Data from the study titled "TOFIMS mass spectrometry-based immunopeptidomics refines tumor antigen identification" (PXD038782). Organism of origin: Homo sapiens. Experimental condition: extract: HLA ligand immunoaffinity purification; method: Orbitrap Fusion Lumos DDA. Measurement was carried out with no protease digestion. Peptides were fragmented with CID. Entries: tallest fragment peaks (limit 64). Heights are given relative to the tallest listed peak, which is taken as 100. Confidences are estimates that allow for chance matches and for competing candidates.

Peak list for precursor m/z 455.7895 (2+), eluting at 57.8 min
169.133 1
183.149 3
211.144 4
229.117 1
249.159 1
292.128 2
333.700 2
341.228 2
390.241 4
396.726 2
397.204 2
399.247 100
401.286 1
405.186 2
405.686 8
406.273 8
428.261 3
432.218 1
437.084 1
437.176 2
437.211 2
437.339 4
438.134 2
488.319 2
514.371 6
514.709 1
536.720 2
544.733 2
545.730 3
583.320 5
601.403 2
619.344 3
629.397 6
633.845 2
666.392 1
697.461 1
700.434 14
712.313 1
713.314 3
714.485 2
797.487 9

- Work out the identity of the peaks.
  y3 = 401.286 | y4 = 514.371 | y5 = 629.397 | y6 = 700.434 | y7 = 797.487 | y7 2+ = 399.247 | b2 = 211.144 | b4 = 397.204 | b6 = 666.392 | b6 2+ = 333.700 | b7 2+ = 390.241 | a2 = 183.149 | internal DL = 229.117

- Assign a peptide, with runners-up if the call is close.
  1. IPADLRII	very high, 99%

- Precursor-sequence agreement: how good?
  Theory gives m/z 455.7897; the error is then -0.3 ppm.

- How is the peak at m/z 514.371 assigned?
  m/z 514.371 corresponds to y4, i.e. the last 4 residues (LRII), charge 1+.

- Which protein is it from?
  Sodium/potassium-transporting ATPase subunit alpha-1 (ATP1A1, P05023), residues 199 to 206.